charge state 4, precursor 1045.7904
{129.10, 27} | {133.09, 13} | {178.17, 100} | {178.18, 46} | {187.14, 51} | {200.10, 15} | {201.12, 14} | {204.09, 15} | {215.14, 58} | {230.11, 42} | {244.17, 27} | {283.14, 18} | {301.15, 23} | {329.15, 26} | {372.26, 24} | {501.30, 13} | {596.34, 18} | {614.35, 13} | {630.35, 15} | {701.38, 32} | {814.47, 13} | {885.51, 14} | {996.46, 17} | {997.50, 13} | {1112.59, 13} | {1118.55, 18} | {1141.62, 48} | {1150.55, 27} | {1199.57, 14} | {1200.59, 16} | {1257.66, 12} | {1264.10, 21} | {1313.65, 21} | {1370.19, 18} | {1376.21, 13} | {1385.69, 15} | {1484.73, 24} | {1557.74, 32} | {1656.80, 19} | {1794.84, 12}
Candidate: TLVNSVVAQEAVTQIVEVGTM(ox)VTHVGDEN(deam)GQAAIAEEKPK as its M+1 isotope
Probability correct: 0.90
Also possible: none close
PTMs: oxidation on M21 and deamidation on N29 | Molecular formula: C178H296N48O65S | Theoretical neutral mass: 4178.1053 Da | Intensity explained: 70% | Bonds covered: 20 of 39 | Precursor neutral mass: 4179.132 Da (M+1 peak)
Fragment ions: y1-18 129.10, a2 187.14, internal AQ 200.10, internal VT 201.12, b2 215.14, internal TQ 230.11, y2 244.17, internal VNS-18 283.14, internal VNS 301.15, internal AQE 329.15, y3 372.26, y4 501.30, b6-18 596.34, b6 614.35, y5 630.35, y6 701.38, y7 814.47, y8 885.51, y19^2+ 997.50, b11 1112.59, y11 1141.62, y23^2+ 1199.57, y24^2+ 1264.10, y25^2+ 1313.65, y26^2+ 1370.19, y13 1385.69, y28^2+ 1484.73, y15 1557.74, y16 1656.80

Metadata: The protease here was trypsin. Fragmentation by HCD; spectra measured on Orbitrap Fusion Lumos.